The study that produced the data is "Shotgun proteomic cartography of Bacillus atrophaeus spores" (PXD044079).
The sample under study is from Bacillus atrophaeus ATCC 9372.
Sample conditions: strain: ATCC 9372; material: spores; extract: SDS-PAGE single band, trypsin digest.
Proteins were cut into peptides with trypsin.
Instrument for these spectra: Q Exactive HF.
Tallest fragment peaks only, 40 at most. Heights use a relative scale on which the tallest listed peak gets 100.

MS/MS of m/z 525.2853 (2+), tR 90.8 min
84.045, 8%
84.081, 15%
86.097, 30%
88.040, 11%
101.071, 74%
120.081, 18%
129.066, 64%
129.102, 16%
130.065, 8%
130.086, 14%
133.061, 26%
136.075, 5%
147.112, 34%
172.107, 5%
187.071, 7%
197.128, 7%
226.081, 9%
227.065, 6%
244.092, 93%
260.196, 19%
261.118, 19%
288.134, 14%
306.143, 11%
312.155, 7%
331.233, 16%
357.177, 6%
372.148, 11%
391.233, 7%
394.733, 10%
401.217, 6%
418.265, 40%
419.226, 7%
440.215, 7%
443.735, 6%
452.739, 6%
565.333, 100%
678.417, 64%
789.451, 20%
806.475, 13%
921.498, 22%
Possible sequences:
#1 GADQIFSALK (prob. 0.99)
Formula: C47H76N12O15
Bonds covered: 8 of 9
Protein match: ATP-dependent zinc metalloprotease FtsH (ftsH, A0ABN3ZFS3)
Location: 85-94
Species: Bacillus atrophaeus
Peaks accounted for: 84.045 imm Q-NH3 | 84.081 imm K-NH3 | 86.097 imm L/I | 88.040 imm D | 101.071 a2+ | 120.081 imm F | 129.066 b2+ | 129.102 y1-H2O+ | 130.086 y1-NH3+ | 147.112 y1+ | 187.071 internal-AD | 226.081 b3-H2O+ | 244.092 b3+ | 260.196 y2+ | 288.134 internal-FSA-H2O | 306.143 internal-FSA | 331.233 y3+ | 357.177 internal-DQI | 372.148 b4+ | 394.733 y7-H2O++ | 418.265 y4+ | 419.226 internal-IFSA | 452.739 y8-NH3++ | 565.333 y5+ | 678.417 y6+ | 789.451 y7-NH3+ | 806.475 y7+ | 921.498 y8+